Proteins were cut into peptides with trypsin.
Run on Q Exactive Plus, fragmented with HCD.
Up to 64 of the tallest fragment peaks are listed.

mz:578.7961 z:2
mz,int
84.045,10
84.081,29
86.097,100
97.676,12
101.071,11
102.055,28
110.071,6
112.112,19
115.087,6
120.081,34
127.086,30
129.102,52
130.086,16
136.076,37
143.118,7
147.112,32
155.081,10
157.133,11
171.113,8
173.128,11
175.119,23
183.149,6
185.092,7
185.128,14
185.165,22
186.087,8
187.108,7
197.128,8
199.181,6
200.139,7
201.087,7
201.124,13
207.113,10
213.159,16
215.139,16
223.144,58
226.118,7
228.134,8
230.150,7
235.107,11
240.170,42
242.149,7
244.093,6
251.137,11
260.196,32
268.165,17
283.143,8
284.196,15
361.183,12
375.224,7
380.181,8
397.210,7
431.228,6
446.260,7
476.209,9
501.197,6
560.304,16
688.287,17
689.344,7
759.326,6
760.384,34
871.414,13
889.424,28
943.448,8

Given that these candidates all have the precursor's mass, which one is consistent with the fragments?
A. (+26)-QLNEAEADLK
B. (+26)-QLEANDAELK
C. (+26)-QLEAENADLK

It is C, (+26)-QLEAENADLK. Match counts for b and y ions: 7 for A, 8 for B and 11 for C.

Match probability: 85%
Assignments:
m/z 84.05: E-H2O immonium
m/z 84.08: K-NH3 immonium
m/z 86.10: L/I immonium
m/z 101.07: Q immonium
m/z 102.06: E immonium
m/z 127.09: a1
m/z 129.10: y1-H2O
m/z 130.09: y1-NH3
m/z 147.11: y1
m/z 155.08: b1
m/z 240.17: a2
m/z 251.14: b2-NH3
m/z 260.20: y2
m/z 268.17: b2
m/z 375.22: y3
m/z 380.18: b3-NH3
m/z 397.21: b3
m/z 446.26: y4
m/z 560.30: y5
m/z 689.34: y6
m/z 760.38: y7
m/z 871.41: y8-H2O
m/z 889.42: y8